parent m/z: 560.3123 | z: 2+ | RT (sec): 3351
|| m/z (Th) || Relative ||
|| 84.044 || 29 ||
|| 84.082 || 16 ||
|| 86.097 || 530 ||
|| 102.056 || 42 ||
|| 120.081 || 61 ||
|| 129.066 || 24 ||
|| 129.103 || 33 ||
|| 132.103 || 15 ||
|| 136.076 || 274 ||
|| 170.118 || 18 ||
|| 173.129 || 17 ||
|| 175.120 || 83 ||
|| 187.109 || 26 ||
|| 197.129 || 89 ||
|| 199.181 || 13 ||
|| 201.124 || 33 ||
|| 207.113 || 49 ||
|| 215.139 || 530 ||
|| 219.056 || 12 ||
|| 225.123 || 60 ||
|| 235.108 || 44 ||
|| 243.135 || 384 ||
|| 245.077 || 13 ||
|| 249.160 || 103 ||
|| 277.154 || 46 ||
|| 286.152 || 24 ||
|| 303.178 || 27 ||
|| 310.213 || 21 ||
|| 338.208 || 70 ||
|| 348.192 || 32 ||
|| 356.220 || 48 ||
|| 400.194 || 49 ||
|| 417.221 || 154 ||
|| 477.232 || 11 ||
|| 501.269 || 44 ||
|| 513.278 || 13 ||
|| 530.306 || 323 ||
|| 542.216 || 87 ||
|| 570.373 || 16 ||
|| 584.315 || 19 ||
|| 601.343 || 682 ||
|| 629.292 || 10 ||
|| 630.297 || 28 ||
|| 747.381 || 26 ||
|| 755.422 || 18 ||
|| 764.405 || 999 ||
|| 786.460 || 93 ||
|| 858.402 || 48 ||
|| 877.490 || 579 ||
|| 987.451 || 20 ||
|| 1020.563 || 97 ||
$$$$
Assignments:
- y1, 175.120
- y2, 303.178
- y3, 417.221
- y4, 530.306
- y5, 601.343
- y6, 764.405
- y7, 877.490
- b2, 243.135
- b3, 356.220
- y2-NH3, 286.152
- y3-NH3, 400.194
- y4-NH3, 513.278
- y5-NH3, 584.315
- y6-NH3, 747.381
- b2-H2O, 225.123
- b3-H2O, 338.208
- b4-H2O, 501.269
- a1, 102.056
- a2, 215.139
- int. YA-CO, 207.113
- int. YA, 235.108
- int. IY-CO, 249.160
- int. IY, 277.154
- int. IYA, 348.192
- immonium E-H2O, 84.044
- immonium L/I, 86.097
- immonium Y, 136.076
Suggested sequence: EIIYAINQR, probability 99%
Modified residues: none | Elemental formula: C50H82N14O15 | Mass error: +1.5 ppm | Matched intensity: 86% | Protein: Glycogen phosphorylase, brain form (PYGB, P11216) | Position in protein: 402-410 | Taxon: Homo sapiens | Neutral mass: 1118.610 Da | Residues the ladder does not order: E1-I2

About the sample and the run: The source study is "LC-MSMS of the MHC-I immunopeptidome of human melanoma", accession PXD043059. The specimen is from Homo sapiens. Recorded for this sample: extract: MHC class I immunoprecipitated peptides. Digestion: none; peptides measured without protease treatment. Spectra were acquired on orbitrap.